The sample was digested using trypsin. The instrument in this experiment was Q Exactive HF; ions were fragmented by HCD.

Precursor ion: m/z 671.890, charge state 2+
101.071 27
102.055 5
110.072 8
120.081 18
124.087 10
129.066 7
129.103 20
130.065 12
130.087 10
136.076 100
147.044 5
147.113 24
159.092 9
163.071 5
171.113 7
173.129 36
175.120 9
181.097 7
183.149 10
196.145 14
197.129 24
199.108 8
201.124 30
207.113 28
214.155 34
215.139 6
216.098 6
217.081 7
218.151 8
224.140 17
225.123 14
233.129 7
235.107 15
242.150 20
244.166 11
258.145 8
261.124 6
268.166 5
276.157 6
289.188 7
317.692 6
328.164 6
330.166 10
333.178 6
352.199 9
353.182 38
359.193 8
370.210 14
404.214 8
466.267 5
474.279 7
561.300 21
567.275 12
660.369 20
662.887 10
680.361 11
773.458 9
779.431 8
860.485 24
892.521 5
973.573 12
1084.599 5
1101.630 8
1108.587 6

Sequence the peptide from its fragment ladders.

Precursor record: m/z 671.890 | charge 2+ | neutral mass 1341.765 Da.

y-ion ladder, read starting at the C-terminus, from H2O plus a proton (19.018):
y1 147.113: +128.095 = K
y2 218.151: +71.038 = A
y3 289.188: +71.037 = A
y 561.300: +272.112 = an open gap
y 660.369: +99.069 = V
y 773.458: +113.089 = L/I
y 860.485: +87.027 = S
y 973.573: +113.088 = L/I
y 1101.630: +128.057 = Q
Spacing between the final y ion and MH+: 241.14 = a mass that would fit L/I + Q

b series (read from the N-terminus; start 1.007, a proton):
b2 242.150: +241.143 = a mass that would fit L/I + Q
b3 370.210: +128.060 = Q

The steps fix [241.143]QLSLV[272.112]AAK, where a mass stands for residues that they leave open. L is written for L/I.

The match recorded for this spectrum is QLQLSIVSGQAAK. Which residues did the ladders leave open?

QL weighs 241.143, for the gap of 241.143.
SGQ weighs 272.112, for the gap of 272.112.
Whole peptide: calculated 1341.762 Da, measured 1341.765.

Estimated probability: 99%
Marked peaks: a1 = 101.071 | y1-H2O = 129.103 | y1-NH3 = 130.087 | y1 = 147.113 | y2-NH3 = 201.124 | a2 = 214.155 | y2 = 218.151 | b2-H2O = 224.140 | b2-NH3 = 225.123 | b2 = 242.150 | y3 = 289.188 | int. GQAA = 328.164 | b3-H2O = 352.199 | b3-NH3 = 353.182 | b3 = 370.210 | b4-NH3 = 466.267 | y6 = 561.300 | y7 = 660.369 | precursor-H2O++ = 662.887 | y8 = 773.458 | y9 = 860.485 | y10 = 973.573 | y11-NH3 = 1084.599 | y11 = 1101.630